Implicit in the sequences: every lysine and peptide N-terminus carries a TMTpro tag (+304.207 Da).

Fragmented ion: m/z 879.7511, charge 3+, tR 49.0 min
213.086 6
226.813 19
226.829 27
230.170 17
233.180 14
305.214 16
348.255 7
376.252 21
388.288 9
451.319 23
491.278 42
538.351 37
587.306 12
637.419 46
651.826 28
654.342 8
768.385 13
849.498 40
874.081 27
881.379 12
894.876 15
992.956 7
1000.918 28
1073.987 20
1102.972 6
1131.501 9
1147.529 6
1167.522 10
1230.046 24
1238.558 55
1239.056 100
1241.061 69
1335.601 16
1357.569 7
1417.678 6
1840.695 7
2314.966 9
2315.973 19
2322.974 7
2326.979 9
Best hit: ADYNSTTYDESSQPDVSK with a sodium ion in place of a proton (+21.982 Da); the site is not settled, fairly high
Protein match: Porin (Bd0459, Q6MQK7)
Precursor neutral mass: 2636.231 Da
Peak assignments:
ion	m/z
y1	451.319
y2	538.351
y3	637.419
y5	849.498
y9 2+	651.826
y10	1417.678
y16 2+	1073.987
y17 2+	1131.501
b1	376.252
b2	491.278
b3	654.342
b4	768.385
b9	1335.601
a1	348.255
p-NH3 3+	874.081
PD internal	213.086
cleaved tag	305.214

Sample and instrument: Peptides were generated by digestion with trypsin. These spectra were measured on Orbitrap Fusion Lumos.